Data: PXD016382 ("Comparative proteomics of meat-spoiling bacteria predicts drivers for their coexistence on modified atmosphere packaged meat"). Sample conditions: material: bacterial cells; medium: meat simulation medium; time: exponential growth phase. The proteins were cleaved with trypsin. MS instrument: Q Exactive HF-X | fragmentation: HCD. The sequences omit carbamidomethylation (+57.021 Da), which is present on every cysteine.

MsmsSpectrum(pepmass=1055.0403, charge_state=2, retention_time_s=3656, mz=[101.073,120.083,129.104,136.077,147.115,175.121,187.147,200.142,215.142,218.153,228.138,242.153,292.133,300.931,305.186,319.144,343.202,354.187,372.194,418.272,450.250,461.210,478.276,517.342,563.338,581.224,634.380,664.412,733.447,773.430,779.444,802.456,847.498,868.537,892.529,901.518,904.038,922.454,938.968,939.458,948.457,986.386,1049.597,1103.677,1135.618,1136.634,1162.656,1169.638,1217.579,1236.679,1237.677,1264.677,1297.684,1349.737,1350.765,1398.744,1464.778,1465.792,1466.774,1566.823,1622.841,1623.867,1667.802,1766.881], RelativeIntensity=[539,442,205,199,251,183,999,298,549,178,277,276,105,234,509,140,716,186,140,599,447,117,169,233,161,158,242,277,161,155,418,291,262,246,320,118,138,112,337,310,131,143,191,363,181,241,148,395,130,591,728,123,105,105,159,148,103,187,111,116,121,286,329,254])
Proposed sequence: TIQVN(-nh3)GDTQNYIDFVLSAK (more likely than not)
Fragment ions:
a2	187.147
b3	343.202
y4	418.272
b2	215.142
imm(Q)	101.073
y3	305.186
imm(F)	120.083
y7	779.444
y10	1169.638
y17-H2O^2	938.968
y15	1667.802
y8	892.529
y17-NH3^2	939.458
y2-H2O	200.142
y6	664.412
internal-QV	228.138
internal-IQ	242.153
y16	1766.881
y1	147.115
y5	517.342
y1-H2O	129.104
imm(Y)	136.077
y2	218.153
y12	1398.744